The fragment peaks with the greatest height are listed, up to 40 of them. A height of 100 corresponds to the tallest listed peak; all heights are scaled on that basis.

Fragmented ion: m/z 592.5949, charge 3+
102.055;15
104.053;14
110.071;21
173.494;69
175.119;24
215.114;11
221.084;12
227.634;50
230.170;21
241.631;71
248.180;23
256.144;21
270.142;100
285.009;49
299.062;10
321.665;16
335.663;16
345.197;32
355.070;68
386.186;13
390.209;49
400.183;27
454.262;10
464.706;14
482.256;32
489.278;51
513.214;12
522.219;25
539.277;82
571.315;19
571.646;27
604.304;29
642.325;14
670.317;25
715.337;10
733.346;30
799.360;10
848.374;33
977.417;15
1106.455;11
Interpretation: [TMT6plex]-DHGMEEDEDVSAGR
Chance of being right: 99%
Calculated mass: 1774.7631 Da
Mass error: -0.1 ppm
Bonds covered: 11 of 13
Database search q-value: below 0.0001
Species: Sus scrofa
Residues the ladder does not order: S11-G13
Annotation:
102.055;15 "imm E"
104.053;14 "imm M"
110.071;21 "imm H"
173.494;69 "?"
175.119;24 "y1"
215.114;11 "y2-NH3"
221.084;12 "?"
227.634;50 "?"
230.170;21 "tag ion"
241.631;71 "b2^2"
248.180;23 "?"
256.144;21 "?"
270.142;100 "b3^2"
285.009;49 "?"
299.062;10 "?"
321.665;16 "?"
335.663;16 "b4^2"
345.197;32 "b1"
355.070;68 "?"
386.186;13 "?"
390.209;49 "y4"
400.183;27 "b5^2"
454.262;10 "a2"
464.706;14 "b6^2"
482.256;32 "b2"
489.278;51 "y5"
513.214;12 "b7-H2O^2"
522.219;25 "b7^2"
539.277;82 "b3"
571.315;19 "?"
571.646;27 "?"
604.304;29 "y6"
642.325;14 "a4"
670.317;25 "b4"
715.337;10 "y7-H2O"
733.346;30 "y7"
799.360;10 "b5"
848.374;33 "y8"
977.417;15 "y9"
1106.455;11 "y10"

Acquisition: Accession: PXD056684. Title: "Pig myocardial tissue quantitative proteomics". The origin of the sample is Sus scrofa domesticus. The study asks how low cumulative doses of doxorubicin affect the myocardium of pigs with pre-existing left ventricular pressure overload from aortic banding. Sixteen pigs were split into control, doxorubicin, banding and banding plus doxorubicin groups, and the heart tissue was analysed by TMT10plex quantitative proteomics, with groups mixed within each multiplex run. Peptides were produced with trypsin as the protease. The spectra come from Orbitrap Fusion, and fragmentation was by HCD.